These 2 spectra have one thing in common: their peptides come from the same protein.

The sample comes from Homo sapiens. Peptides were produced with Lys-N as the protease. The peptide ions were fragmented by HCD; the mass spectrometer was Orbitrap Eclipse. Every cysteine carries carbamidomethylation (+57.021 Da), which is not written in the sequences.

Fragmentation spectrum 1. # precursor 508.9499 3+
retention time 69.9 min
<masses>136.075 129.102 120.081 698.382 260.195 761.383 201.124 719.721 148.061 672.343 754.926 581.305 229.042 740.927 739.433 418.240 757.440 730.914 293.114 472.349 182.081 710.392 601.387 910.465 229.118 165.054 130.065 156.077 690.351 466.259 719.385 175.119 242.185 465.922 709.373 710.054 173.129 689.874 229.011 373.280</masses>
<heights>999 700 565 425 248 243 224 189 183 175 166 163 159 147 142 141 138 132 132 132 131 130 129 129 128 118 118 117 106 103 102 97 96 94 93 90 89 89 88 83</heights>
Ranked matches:
1) KM[Oxidation]VVESAYEVIKL: 0.99
Fragment matches: 136.075 -> imm(Y), 242.185 -> y_2-H2O, 260.195 -> y_2, 373.280 -> y_3, 472.349 -> y_4, 601.387 -> y_5, 672.343 -> b_6-H2O, 689.874 -> y_12-H2O^2+, 690.351 -> b_6, 761.383 -> b_7

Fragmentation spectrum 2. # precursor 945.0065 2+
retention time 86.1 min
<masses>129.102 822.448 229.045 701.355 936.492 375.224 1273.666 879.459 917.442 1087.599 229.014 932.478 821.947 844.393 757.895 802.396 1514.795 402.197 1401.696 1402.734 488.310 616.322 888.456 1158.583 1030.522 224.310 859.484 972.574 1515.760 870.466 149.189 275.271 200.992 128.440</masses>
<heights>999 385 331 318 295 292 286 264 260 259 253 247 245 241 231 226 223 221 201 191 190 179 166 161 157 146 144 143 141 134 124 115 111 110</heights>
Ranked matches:
1) KSADTLWDIQKDLKDL: 0.99
Fragment matches: 375.224 -> y_3, 402.197 -> b_4, 488.310 -> y_4, 616.322 -> b_6, 701.355 -> b_12^2+, 757.895 -> b_13^2+, 802.396 -> b_7, 821.947 -> b_14^2+, 822.448 -> b_14^2+ isotope, 859.484 -> y_7, 870.466 -> b_15-H2O^2+, 879.459 -> b_15^2+, 917.442 -> b_8, 936.492 -> precursor-NH3^2+, 972.574 -> y_8, 1030.522 -> b_9, 1087.599 -> y_9, 1158.583 -> b_10, 1273.666 -> y_10, 1401.696 -> b_12, 1514.795 -> b_13

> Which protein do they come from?
L-lactate dehydrogenase B chain (LDHB, P07195).

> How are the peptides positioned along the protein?
KMVVESAYEVIKL (233-245), KSADTLWDIQKDLKDL (319-334).

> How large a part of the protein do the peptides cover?
29 out of 334 residues (9%).